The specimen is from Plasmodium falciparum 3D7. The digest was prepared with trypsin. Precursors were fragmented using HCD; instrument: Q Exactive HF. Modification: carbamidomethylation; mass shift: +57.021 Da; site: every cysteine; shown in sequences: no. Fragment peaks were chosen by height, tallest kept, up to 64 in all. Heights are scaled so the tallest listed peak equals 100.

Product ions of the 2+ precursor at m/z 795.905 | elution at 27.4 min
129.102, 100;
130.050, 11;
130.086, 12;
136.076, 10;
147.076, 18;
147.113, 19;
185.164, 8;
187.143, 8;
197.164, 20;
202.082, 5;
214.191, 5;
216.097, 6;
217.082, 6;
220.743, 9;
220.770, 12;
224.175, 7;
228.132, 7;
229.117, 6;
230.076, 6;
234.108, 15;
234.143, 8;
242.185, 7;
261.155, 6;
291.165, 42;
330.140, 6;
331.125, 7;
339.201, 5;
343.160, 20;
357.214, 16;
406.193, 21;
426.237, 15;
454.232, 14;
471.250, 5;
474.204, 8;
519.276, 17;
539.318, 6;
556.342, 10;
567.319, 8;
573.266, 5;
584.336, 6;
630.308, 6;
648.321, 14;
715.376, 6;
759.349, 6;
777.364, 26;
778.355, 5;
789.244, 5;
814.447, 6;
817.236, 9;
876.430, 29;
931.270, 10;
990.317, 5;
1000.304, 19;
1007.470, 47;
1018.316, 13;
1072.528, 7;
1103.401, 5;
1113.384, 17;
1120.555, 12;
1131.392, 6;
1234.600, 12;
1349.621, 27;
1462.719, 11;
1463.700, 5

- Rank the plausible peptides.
  KIDNLMVEELDGSK
Confidence in the match: firm

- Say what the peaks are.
  147.11	y1
234.14	y2
291.17	y3
406.19	y4
519.28	y5
648.32	y6
777.36	y7
876.43	y8
1007.47	y9
1120.56	y10
1234.60	y11
1349.62	y12
1462.72	y13
242.19	b2
357.21	b3
471.25	b4
584.34	b5
715.38	b6
814.45	b7
1072.53	b9
129.10	y1-H2O
130.09	y1-NH3
630.31	y6-H2O
759.35	y7-H2O
224.18	b2-H2O
339.20	b3-H2O
454.23	b4-NH3
567.32	b5-NH3
214.19	a2
556.34	a5
202.08	internal DN-CO
228.13	internal NL
229.12	internal ID
230.08	internal DN
343.16	internal IDN
474.20	internal DNLM

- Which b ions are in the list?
  b2, b3, b4, b5, b6, b7 and b9.

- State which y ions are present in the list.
  y1, y2, y3, y4, y5, y6, y7, y8, y9, y10, y11, y12 and y13.

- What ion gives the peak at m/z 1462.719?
  The annotation at m/z 1462.719 is y13, which stands for the last 13 residues (IDNLMVEELDGSK), charge 1+.

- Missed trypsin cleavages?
  Uncut after K1; total 1.